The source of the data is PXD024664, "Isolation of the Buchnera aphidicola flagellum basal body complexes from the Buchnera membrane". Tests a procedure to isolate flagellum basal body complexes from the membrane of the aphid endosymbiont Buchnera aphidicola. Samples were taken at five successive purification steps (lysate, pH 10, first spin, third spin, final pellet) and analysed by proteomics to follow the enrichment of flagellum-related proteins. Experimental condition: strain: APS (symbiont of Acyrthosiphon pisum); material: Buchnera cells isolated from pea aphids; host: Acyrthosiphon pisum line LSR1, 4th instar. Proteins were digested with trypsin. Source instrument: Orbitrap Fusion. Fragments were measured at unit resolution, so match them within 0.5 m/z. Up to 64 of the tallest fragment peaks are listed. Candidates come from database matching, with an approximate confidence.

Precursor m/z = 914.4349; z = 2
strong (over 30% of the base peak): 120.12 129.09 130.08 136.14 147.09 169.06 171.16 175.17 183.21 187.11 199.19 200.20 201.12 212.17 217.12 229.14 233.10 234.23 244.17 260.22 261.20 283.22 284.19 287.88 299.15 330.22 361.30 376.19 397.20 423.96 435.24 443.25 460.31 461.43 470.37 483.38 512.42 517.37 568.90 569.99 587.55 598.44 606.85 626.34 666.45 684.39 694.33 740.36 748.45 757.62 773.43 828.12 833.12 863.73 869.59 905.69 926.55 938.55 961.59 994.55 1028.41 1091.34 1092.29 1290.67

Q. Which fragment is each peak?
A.
120.12 → imm F
129.09 → y1-H2O
147.09 → y1
233.10 → a2
260.22 → y2
261.20 → b2
361.30 → y3
460.31 → y4
517.37 → y5
833.12 → y14²⁺
905.69 → precursor-H2O²⁺
1028.41 → y9
1290.67 → y11

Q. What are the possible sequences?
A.
#1 YPNYDFYNFSGVTLK | 99%

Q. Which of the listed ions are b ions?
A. b2.

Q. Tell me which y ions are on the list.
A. y1, y2, y3, y4, y5, y9, y11 and y14.